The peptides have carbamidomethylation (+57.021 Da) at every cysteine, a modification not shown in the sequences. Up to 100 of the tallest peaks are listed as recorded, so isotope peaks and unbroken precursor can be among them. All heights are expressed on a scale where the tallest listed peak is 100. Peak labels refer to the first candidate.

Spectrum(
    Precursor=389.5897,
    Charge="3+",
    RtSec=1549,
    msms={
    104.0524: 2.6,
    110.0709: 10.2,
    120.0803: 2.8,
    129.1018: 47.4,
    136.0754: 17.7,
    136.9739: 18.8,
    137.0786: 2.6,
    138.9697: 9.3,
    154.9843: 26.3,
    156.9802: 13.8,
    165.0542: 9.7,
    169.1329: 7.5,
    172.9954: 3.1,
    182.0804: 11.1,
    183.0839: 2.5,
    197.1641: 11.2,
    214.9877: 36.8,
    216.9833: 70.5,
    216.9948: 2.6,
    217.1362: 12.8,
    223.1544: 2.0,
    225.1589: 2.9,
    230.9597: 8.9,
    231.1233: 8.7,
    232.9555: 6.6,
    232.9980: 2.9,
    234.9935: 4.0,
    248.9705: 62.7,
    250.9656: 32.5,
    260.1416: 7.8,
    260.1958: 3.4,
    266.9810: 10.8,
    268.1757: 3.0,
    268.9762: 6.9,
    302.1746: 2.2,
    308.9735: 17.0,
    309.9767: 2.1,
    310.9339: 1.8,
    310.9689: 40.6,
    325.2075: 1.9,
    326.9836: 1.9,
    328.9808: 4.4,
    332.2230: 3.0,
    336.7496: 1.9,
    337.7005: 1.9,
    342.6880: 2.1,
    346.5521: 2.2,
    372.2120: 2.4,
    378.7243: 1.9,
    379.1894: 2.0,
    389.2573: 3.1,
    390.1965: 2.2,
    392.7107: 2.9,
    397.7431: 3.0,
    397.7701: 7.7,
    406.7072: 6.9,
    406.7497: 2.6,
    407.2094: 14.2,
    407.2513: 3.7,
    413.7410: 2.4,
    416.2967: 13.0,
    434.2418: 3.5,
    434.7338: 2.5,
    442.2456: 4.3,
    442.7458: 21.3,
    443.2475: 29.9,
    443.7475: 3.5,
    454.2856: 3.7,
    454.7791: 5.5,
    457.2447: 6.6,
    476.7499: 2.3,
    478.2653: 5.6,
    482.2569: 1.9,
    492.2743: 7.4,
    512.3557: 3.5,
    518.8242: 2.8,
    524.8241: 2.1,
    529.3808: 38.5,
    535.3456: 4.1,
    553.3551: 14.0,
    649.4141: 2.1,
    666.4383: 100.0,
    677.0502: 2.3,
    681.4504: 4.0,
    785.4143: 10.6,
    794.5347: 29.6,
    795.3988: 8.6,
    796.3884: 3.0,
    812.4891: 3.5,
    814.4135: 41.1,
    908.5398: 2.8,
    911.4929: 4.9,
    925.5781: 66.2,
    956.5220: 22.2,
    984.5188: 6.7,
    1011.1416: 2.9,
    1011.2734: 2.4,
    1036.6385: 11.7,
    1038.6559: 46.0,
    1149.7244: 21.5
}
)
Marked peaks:
y2	260.1958
y3	416.2967
y4	529.3808
y5	666.4383
y6	794.5347
y6++	397.7701
y7	925.5781
y8	1038.6559
b7++	454.2856
y4-NH3	512.3557
y5-NH3	649.4141
y5-NH3++	325.2075
y7-NH3	908.5398
y7-NH3++	454.7791
b2-NH3	225.1589
internal HLR	407.2513
internal KHLR	535.3456
imm. M	104.0524
imm. H	110.0709
Peptide: KIMKHLRKL
Chance of being right: 99%
Could also be: nothing close
Calculated monoisotopic mass: 1165.7482 Da | Matched intensity: 29% | Bond coverage: 7 of 8 | Observed mass: 1165.747 Da | Residues whose order the peaks leave open: K8-L9

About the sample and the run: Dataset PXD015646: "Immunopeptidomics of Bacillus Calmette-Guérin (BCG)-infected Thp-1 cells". Conditions of this sample: organism: Homo sapiens infected with Mycobacterium bovis BCG; strain: THP-1; material: macrophage-like cells (PMA-differentiated); treatment: infection with BCG-GFP; extract: HLA class I-bound peptides (W6/32 immunoprecipitation); fraction: pooled even HPLC fractions. There was no protease digestion in this experiment. Mass spectrometer: Orbitrap Fusion Lumos.